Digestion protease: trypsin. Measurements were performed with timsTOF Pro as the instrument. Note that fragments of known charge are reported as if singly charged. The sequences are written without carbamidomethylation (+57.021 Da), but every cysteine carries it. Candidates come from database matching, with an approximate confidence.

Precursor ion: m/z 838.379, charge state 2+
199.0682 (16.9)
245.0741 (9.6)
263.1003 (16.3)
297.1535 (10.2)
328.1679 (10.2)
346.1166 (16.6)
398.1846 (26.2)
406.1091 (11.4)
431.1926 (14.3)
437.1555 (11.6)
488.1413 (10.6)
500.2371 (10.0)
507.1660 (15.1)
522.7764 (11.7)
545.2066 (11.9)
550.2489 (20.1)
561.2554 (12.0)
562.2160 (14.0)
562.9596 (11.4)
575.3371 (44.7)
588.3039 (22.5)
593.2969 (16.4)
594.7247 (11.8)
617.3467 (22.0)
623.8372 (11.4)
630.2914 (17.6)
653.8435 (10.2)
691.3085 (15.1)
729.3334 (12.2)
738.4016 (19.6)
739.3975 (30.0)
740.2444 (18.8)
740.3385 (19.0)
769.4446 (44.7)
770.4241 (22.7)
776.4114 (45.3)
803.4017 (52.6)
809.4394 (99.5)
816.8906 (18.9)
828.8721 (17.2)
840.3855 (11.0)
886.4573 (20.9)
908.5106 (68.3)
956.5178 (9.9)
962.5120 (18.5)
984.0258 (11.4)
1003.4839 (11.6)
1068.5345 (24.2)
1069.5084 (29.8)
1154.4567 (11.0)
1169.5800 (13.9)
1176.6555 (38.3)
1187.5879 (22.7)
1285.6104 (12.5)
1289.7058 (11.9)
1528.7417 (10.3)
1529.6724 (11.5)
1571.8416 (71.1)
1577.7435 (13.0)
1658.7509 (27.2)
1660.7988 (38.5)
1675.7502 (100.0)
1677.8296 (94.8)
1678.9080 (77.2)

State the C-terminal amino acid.
K = lysine.

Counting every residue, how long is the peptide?
Residue count: 14.

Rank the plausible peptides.
FDEDTCVAYSDLIK
Confidence in the match: confident

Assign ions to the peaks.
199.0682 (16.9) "none"
245.0741 (9.6) "none"
263.1003 (16.3) "b2+"
297.1535 (10.2) "none"
328.1679 (10.2) "none"
346.1166 (16.6) "none"
398.1846 (26.2) "none"
406.1091 (11.4) "none"
431.1926 (14.3) "none"
437.1555 (11.6) "none"
488.1413 (10.6) "none"
500.2371 (10.0) "none"
507.1660 (15.1) "b4+"
522.7764 (11.7) "none"
545.2066 (11.9) "none"
550.2489 (20.1) "none"
561.2554 (12.0) "none"
562.2160 (14.0) "none"
562.9596 (11.4) "none"
575.3371 (44.7) "y5+"
588.3039 (22.5) "none"
593.2969 (16.4) "none"
594.7247 (11.8) "none"
617.3467 (22.0) "none"
623.8372 (11.4) "none"
630.2914 (17.6) "none"
653.8435 (10.2) "none"
691.3085 (15.1) "none"
729.3334 (12.2) "none"
738.4016 (19.6) "y6+"
739.3975 (30.0) "none"
740.2444 (18.8) "none"
740.3385 (19.0) "none"
769.4446 (44.7) "none"
770.4241 (22.7) "none"
776.4114 (45.3) "none"
803.4017 (52.6) "none"
809.4394 (99.5) "y7+"
816.8906 (18.9) "none"
828.8721 (17.2) "none"
840.3855 (11.0) "none"
886.4573 (20.9) "none"
908.5106 (68.3) "y8+"
956.5178 (9.9) "none"
962.5120 (18.5) "none"
984.0258 (11.4) "none"
1003.4839 (11.6) "none"
1068.5345 (24.2) "y9+"
1069.5084 (29.8) "none"
1154.4567 (11.0) "none"
1169.5800 (13.9) "y10+"
1176.6555 (38.3) "none"
1187.5879 (22.7) "none"
1285.6104 (12.5) "none"
1289.7058 (11.9) "none"
1528.7417 (10.3) "none"
1529.6724 (11.5) "none"
1571.8416 (71.1) "none"
1577.7435 (13.0) "none"
1658.7509 (27.2) "none"
1660.7988 (38.5) "none"
1675.7502 (100.0) "parent+"
1677.8296 (94.8) "none"
1678.9080 (77.2) "none"

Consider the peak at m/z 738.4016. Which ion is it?
The peak at m/z 738.4016 comes from y6+, that is, the last 6 residues (YSDLIK), charge 1+.

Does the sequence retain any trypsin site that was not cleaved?
Zero.

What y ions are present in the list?
y5, y6, y7, y8, y9 and y10.